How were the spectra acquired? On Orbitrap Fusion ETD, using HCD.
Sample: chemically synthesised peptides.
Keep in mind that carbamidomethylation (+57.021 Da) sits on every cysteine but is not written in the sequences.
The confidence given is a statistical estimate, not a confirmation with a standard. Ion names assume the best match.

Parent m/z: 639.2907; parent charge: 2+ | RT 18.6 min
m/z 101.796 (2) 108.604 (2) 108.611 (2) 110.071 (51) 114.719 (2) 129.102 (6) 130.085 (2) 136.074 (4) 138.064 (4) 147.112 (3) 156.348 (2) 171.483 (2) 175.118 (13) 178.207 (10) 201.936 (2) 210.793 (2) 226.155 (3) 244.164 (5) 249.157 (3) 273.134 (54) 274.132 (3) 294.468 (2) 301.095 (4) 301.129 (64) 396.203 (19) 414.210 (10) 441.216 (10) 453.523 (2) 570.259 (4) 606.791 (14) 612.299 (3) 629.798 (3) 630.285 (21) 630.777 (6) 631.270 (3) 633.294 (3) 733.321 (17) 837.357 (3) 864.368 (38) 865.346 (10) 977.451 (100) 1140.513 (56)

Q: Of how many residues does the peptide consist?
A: The peptide is 9 residues long.

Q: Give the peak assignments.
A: 175.118 (y1 +R), 441.216 (y3 +HE), 570.259 (y4 +E), 733.321 (y5 +Y), 864.368 (y6 +M), 977.451 (y7 +L), 1140.513 (y8 +Y), 301.129 (b2 +HY), 414.210 (b3 +L), 273.134 (b4(2+) +M), 837.357 (b6 +YE), 396.203 (b3-H2O), 630.285 (precursor-H2O(2+)), 630.777 (precursor-NH3(2+)), 110.071 (imm(H)), 136.074 (imm(Y)), 631.270 (precursor-NH3(2+) iso1)

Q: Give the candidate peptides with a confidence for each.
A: {"HYLMYEHER": "99%"}

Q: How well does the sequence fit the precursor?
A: That is an error of +0.7 ppm, since the calculated m/z is 639.2902.

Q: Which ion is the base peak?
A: The peak at m/z 977.451 is assigned to y7, which represents the last 7 residues (LMYEHER), charge 1+.

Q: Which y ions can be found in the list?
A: y1, y3, y4, y5, y6, y7 and y8.